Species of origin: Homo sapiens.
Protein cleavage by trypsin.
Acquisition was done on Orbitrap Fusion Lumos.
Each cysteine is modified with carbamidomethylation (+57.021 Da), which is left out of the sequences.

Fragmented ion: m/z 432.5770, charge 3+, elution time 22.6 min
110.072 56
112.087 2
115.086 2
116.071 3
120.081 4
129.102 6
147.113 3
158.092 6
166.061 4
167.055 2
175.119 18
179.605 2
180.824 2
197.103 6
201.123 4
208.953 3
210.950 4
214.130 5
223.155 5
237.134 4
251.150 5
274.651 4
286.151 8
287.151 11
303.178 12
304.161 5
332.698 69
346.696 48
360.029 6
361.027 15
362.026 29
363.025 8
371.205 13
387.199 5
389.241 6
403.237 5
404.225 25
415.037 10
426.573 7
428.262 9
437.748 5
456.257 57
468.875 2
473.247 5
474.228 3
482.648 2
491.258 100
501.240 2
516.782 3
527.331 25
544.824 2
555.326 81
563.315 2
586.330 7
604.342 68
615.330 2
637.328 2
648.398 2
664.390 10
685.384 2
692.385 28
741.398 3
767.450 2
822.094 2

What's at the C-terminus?
R = arginine.

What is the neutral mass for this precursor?
It comes to 1294.709 Da, via (m/z − 1.00728) × 3.

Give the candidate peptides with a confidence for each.
GRLEVHLSTGAR (confidence 0.99)

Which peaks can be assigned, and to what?
* 491.258 = y5
* 555.326 = b5
* 604.342 = y6
* 456.257 = b4
* 110.072 = H immonium
* 346.696 = b6^2
* 692.385 = b6
* 527.331 = a5
* 404.225 = y4
* 175.119 = y1
* 371.205 = y7^2
* 303.178 = y3
* 664.390 = a6
* 428.262 = a4
* 286.151 = y3-17
* 586.330 = y6-18
* 426.573 = parent-18^3
* 158.092 = y1-17
* 197.103 = b2-17
* 437.748 = b8-18^2
* 251.150 = int. HL
* 473.247 = y5-18
* 214.130 = b2
* 403.237 = b7^2
* 387.199 = y4-17
* 223.155 = int. HL-28
* 237.134 = int. VH
* 201.123 = int. LS
* 474.228 = y5-17
* 516.782 = b10-18^2
* 741.398 = y7
* 112.087 = R-17 immonium

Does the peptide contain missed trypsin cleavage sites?
The count is 1, after R2.

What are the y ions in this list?
y1, y3, y4, y5, y6 and y7.

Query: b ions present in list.
b2, b4, b5, b6 and b7.